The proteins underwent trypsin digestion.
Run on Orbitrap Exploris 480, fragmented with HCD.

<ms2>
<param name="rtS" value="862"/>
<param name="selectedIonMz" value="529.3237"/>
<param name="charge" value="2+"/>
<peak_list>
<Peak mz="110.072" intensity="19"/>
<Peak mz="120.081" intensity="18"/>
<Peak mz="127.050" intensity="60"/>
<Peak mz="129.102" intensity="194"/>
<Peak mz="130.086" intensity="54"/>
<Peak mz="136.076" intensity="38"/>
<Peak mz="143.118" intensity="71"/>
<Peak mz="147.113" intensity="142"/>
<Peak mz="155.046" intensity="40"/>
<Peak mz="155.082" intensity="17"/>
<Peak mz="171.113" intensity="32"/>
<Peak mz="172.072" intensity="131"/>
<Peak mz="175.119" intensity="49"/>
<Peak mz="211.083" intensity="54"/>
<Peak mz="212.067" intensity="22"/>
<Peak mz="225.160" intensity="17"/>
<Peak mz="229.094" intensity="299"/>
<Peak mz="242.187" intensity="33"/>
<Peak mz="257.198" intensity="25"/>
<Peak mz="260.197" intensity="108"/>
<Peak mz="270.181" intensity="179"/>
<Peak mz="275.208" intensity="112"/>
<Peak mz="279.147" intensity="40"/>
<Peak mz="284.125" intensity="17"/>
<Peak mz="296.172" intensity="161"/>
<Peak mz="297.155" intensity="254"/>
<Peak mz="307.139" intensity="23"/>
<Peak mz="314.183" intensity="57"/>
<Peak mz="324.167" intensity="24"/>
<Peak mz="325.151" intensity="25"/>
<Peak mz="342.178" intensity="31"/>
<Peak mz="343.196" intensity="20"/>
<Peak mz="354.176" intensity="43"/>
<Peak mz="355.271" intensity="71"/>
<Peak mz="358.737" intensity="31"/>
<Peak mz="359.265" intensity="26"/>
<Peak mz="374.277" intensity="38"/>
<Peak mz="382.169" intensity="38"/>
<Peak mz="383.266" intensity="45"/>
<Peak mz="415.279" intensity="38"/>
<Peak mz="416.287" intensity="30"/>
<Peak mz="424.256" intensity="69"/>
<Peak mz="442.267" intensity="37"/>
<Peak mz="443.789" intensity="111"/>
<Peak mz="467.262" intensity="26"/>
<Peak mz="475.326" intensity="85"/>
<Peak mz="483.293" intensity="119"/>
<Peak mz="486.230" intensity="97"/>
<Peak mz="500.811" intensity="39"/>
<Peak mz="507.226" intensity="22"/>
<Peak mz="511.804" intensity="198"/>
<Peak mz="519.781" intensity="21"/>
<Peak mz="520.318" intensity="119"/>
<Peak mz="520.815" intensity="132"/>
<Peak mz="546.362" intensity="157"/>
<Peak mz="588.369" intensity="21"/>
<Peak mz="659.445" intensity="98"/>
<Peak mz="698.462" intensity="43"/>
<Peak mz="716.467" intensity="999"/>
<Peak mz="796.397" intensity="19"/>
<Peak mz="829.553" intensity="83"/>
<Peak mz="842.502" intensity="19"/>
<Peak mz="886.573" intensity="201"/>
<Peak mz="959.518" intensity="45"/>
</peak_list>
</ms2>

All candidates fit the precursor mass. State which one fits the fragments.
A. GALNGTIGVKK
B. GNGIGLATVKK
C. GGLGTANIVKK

B, that is, GNGIGLATVKK. b and y ions matched in the spectrum: 4 for A, 16 for B and 4 for C.

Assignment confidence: firm
Marked peaks: 129.102 is y1-18, 130.086 is y1-17, 143.118 is GI-28 internal, 147.113 is y1, 155.046 is b2-17, 171.113 is GI internal, 172.072 is b2, 211.083 is b3-18, 212.067 is b3-17, 229.094 is b3, 257.198 is y2-18, 275.208 is y2, 314.183 is a4, 324.167 is b4-18, 325.151 is b4-17, 342.178 is b4, 343.196 is GLAT internal, 358.737 is y7^2+, 374.277 is y3, 382.169 is b5-17, 415.279 is y8^2+, 443.789 is y9^2+, 475.326 is y4, 500.811 is y10^2+, 520.318 is precursor-18^2+, 520.815 is precursor-18^2+ isotope, 546.362 is y5, 659.445 is y6, 698.462 is y7-18, 716.467 is y7, 829.553 is y8, 886.573 is y9